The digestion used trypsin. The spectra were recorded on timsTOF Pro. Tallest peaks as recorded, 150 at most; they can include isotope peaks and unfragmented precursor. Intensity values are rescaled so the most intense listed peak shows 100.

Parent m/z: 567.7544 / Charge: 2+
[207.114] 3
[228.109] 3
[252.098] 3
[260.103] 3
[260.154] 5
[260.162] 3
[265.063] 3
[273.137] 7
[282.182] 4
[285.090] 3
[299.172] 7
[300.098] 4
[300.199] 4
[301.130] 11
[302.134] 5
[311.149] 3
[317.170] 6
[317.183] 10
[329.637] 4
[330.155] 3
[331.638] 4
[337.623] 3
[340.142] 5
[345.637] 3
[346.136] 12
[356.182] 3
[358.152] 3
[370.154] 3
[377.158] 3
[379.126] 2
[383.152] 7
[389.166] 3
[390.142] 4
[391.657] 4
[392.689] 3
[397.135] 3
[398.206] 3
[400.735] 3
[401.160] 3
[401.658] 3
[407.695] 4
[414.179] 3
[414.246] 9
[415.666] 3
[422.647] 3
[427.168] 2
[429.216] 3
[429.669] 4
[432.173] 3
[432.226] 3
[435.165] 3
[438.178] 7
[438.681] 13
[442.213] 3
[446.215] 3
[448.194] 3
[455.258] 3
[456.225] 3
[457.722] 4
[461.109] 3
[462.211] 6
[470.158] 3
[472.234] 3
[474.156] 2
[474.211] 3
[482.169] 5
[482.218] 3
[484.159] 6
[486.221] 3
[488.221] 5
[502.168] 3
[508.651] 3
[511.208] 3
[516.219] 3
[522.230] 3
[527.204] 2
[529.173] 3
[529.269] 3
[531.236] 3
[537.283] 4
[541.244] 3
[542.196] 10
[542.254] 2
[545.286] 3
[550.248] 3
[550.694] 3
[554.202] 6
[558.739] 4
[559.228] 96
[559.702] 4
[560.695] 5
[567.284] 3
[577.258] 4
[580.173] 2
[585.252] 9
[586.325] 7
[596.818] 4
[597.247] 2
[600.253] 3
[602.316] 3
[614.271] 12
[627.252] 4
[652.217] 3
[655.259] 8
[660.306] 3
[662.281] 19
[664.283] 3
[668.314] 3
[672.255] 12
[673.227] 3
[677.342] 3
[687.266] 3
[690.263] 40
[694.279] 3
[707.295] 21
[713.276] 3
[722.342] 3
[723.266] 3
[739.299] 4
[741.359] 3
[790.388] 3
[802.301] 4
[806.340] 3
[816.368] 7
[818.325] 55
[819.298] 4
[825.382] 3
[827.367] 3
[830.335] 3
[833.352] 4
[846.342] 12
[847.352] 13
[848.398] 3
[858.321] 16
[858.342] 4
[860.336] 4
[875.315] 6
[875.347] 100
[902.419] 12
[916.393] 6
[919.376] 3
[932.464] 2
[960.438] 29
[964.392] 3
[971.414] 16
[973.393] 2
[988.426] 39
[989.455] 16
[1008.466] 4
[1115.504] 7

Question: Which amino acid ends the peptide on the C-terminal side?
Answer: Glutamine, written Q.

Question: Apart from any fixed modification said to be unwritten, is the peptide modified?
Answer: No modification to report.

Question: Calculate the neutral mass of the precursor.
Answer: With 1.00728 as the proton mass, (m/z − 1.00728) × 2 = 1133.494 Da.

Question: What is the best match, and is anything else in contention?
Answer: HYSGNMQGLQ (98%)

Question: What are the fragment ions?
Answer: y2 260.162; a2 273.137; y3-H2O 299.172; b2 301.130; b2 iso1 302.134; y3 317.183; b6++ 345.637; b3-H2O 370.154; SGNM internal 390.142; b4-H2O 427.168; b8-NH3++ 429.669; b8++ 438.178; b5-NH3 542.196; b5 559.228; b6-H2O 672.255; b6 690.263; y8-H2O 816.368; b7 818.325; a8 847.352; b8-NH3 858.321; b8 875.347; a9 960.438; b9-NH3 971.414; b9 988.426

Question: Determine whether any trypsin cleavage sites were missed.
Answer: None present.

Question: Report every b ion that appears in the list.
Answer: b2, b5, b6, b7, b8 and b9.

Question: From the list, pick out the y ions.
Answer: y2 and y3.

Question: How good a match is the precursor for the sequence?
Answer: The computed m/z is 567.7535; the error is therefore +1.6 ppm.